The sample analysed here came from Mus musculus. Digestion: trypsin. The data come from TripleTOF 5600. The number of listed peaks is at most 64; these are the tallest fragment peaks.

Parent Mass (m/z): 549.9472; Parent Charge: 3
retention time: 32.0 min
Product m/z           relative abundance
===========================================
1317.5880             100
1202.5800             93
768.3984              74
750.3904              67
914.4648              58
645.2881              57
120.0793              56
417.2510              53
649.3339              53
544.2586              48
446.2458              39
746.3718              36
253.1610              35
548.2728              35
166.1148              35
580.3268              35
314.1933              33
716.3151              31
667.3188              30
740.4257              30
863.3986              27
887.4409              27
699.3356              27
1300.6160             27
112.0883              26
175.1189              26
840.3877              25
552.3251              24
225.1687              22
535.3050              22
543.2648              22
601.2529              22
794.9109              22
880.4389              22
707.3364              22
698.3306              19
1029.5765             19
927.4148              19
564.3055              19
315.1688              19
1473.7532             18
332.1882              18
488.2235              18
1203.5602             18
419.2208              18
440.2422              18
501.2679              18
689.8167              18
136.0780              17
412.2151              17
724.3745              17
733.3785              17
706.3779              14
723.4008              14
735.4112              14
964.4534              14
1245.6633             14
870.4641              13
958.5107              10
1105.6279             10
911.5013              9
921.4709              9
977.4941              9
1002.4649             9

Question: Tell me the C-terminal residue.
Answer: Arginine, i.e. R.

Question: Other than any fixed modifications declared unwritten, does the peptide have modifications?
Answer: No.

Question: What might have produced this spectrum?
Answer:
1) RLFYSTFATDDRR	99%

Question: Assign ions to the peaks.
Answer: 112.0883: imm(R-NH3); 120.0793: imm(F); 136.0780: imm(Y); 166.1148: y2^2; 175.1189: y1; 253.1610: b2-NH3; 314.1933: y2-NH3; 446.2458: y3; 543.2648: y4-H2O; 552.3251: a4; 580.3268: b4; 645.2881: y5-NH3; 649.3339: b5-H2O; 689.8167: y11^2; 746.3718: y12^2; 750.3904: b6-H2O; 768.3984: b6; 863.3986: y7-NH3; 880.4389: y7; 964.4534: y8-NH3; 1202.5800: b10; 1317.5880: b11

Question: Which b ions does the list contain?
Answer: b4, b6, b10 and b11.